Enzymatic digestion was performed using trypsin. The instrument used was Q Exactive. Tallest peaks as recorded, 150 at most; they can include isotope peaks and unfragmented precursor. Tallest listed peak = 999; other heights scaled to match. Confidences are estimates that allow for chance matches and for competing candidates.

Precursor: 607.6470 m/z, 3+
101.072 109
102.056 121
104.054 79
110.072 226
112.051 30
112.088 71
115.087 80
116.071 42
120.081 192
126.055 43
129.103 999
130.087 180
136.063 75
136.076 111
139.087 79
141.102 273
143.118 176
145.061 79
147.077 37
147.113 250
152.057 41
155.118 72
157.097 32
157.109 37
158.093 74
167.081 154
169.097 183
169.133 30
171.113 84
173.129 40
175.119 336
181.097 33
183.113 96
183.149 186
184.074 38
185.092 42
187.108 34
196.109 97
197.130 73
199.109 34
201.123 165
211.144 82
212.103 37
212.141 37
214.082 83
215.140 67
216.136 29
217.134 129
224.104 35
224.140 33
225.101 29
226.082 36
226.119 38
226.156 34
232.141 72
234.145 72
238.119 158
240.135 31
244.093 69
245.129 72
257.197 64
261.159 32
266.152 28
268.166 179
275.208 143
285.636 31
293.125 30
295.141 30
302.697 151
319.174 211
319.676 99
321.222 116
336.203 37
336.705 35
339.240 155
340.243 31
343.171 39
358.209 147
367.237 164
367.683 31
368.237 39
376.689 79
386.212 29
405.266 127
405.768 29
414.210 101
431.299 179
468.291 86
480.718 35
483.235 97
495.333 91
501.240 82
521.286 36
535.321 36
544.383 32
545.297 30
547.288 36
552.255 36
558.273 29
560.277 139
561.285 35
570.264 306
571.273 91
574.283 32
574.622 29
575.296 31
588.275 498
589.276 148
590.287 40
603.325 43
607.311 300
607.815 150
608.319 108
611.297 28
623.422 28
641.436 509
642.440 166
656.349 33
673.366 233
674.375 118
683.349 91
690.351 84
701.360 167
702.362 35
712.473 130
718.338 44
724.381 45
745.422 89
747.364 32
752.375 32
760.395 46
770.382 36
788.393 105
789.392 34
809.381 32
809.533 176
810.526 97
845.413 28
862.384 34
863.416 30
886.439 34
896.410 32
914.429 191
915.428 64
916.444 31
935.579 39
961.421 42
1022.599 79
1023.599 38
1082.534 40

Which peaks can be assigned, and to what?
y1+: 147.11
y2+: 275.21
y4+: 431.30
y5+: 544.38
y6+: 641.44
y6++: 321.22
y7+: 712.47
y8+: 809.53
y8++: 405.27
b3+: 343.17
b4+: 414.21
b5+: 501.24
b6+: 588.28
b7+: 701.36
b8+: 788.39
b9+: 845.41
y1-H2O+: 129.10
y1-NH3+: 130.09
y2-H2O+: 257.20
y10-H3PO4++: 468.29
y11-H3PO4+: 1022.60
b5-H2O+: 483.24
b6-H2O+: 570.26
b6-H2O++: 285.64
b7-H2O+: 683.35
b8-H2O+: 770.38
b10-H3PO4+: 914.43
b12-H3PO4+: 1082.53
b13-H3PO4++: 590.29
a6+: 560.28
a7+: 673.37
a8+: 760.40
int PAP: 266.15
int PLG: 268.17
int PLGV: 367.24
int PLGVK: 495.33
int PAPLGV: 535.32
immonium E: 102.06
immonium R-NH3: 112.09
int PLGV iso1: 368.24
y8++ iso1: 405.77
a6+ iso1: 561.29
b6+ iso1: 589.28
y6+ iso1: 642.44
a7+ iso1: 674.38
b7+ iso1: 702.36
b8+ iso1: 789.39
b10-H3PO4+ iso1: 915.43
y11-H3PO4+ iso1: 1023.60

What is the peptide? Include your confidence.
1) RGEASSISGS(+79.97)PAPLGVKK (99%)

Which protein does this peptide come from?
Chromodomain helicase (crf6-1, V5IRK0), residues 1357 to 1374.

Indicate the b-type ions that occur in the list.
b3, b4, b5, b6, b7, b8 and b9.

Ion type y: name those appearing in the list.
y1, y2, y4, y5, y6, y7 and y8.